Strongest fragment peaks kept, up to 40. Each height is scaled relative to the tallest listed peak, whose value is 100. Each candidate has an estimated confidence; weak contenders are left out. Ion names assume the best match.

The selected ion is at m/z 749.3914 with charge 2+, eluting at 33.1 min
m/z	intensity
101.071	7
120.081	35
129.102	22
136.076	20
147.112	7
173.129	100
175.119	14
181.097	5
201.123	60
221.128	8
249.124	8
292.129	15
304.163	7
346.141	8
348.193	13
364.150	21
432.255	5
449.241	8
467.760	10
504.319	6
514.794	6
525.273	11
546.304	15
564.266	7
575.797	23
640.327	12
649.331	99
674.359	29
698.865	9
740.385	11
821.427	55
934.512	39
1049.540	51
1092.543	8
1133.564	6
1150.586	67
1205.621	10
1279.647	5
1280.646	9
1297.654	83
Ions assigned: imm. Q = 101.07, imm. F = 120.08, a2+ = 173.13, y1+ = 175.12, b2+ = 201.12, int(FT-CO) = 221.13, int(FT) = 249.12, y2+ = 304.16, int(FTD-H2O) = 346.14, b3+ = 348.19, int(FTD) = 364.15, y3+ = 432.26, b4+ = 449.24, y7++ = 467.76, y8++ = 525.27, y4+ = 546.30, b5+ = 564.27, y9++ = 575.80, y10-H2O++ = 640.33, y10++ = 649.33, y5+ = 674.36, y11++ = 698.87, parent-H2O++ = 740.39, y6+ = 821.43, y7+ = 934.51, y8+ = 1049.54, y9-NH3+ = 1133.56, y9+ = 1150.59, y10-H2O+ = 1279.65, y10+ = 1297.65
First choice: TVFTDLFQNKER (very high)
Modified residues: none; Mass error: +3.9 ppm; Intensity explained: 88%; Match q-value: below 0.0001

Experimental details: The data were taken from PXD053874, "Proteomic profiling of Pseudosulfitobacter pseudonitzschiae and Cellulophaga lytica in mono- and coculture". Organisms in this study: Cellulophaga lytica and Pseudosulfitobacter pseudonitzschiae. Protein digestion was performed with trypsin. Data were collected with HCD fragmentation on Orbitrap Exploris 480.